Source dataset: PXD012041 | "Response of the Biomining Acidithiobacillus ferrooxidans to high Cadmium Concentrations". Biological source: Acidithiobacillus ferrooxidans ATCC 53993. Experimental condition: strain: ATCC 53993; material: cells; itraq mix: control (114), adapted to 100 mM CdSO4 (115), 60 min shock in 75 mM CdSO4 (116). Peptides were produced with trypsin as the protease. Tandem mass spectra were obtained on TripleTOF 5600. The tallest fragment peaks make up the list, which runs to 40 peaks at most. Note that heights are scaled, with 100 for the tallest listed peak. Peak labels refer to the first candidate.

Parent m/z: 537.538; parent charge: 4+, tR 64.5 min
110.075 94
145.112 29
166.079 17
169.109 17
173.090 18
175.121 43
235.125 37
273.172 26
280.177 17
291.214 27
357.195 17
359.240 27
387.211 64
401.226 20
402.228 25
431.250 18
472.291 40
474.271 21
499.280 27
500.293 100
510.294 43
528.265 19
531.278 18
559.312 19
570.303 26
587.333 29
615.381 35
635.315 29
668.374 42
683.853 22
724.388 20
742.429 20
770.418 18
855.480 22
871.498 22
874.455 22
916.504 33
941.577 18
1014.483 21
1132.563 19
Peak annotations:
ion	m/z
y1 +R	175.121
y5	587.333
y8 +ETV	916.504
y10 +TD	1132.563
y11(2+) +H	635.315
y12(2+) +P	683.853
b1 +(itraq4)-Q	273.172
b2 +N	387.211
b3 +L	500.293
b5 +PA	668.374
y4-17	499.280
y5-17	570.303
y7-17	770.418
y9-17	1014.483
a3	472.291
Plausible peptides:
1. (itraq4)-QNLPALPHTDETVANARR, probability 99%
Modified residues: an iTRAQ 4-plex tag on the N-terminus
Molecular formula: C88[13C]3H151N30[15N]O29
Theoretical neutral mass: 2146.1365 Da
Backbone bonds with an ion: 10 of 17
Order not shown by the fragments: P4-A5, T9-D10, E11-V13, A14-R17